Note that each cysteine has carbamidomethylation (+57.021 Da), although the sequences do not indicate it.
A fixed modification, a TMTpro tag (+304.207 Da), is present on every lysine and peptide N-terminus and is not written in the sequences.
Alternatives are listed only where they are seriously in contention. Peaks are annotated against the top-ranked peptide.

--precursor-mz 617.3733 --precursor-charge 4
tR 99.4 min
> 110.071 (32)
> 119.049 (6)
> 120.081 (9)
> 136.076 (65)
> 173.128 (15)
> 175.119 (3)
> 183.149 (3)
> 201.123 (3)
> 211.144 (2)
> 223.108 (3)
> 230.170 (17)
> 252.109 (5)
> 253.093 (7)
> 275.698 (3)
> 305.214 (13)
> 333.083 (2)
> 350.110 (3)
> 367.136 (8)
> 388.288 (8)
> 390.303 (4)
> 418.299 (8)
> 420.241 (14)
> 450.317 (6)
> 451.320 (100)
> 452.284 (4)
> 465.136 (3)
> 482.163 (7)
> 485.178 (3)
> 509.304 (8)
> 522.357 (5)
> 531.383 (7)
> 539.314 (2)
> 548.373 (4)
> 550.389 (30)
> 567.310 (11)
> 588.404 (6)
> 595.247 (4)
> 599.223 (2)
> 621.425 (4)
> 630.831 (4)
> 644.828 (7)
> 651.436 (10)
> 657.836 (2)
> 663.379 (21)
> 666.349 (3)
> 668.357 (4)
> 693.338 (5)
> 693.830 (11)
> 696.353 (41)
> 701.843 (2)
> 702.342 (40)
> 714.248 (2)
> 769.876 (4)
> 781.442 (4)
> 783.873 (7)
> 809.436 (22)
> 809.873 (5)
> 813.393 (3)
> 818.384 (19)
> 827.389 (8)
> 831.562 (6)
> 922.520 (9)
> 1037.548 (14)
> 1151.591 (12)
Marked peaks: 451.320 y1 | 522.357 y2 | 621.425 y3 | 831.562 y5 | 452.284 b1 | 509.304 b2 | 663.379 b4 | 120.081 imm F | 305.214 tag ion
Top candidate: FGPGPPCVSKPLVAK (99%)
Modified residues: only the fixed ones | Theoretical neutral mass: 2465.4650 Da | Share of listed intensity explained: 24% | Bond coverage: 7 of 14 | Precursor neutral mass: 2465.464 Da | Order taken from the database: P3-G4, P5-K10, P11-L12
Looks chimeric with: DFEIIDNHDYSYTVK/4 at m/z 617.57, with 550.389 y2 | 567.310 b2 | 651.436 y3 | 696.353 b3 | 809.436 b4 | 922.520 b5 | 1037.548 b6 | 1151.591 b7

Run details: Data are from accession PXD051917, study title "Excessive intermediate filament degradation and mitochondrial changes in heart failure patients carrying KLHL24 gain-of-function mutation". Species sampled: Homo sapiens. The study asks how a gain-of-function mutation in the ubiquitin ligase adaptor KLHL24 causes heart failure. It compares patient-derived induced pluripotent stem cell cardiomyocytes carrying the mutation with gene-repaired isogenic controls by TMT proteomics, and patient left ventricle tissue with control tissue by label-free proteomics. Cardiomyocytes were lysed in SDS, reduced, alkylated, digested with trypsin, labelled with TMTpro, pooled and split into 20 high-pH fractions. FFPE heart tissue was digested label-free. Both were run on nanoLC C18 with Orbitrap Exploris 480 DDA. Proteins were subjected to digestion with trypsin. Fragmentation by HCD; spectra measured on Orbitrap Exploris 480.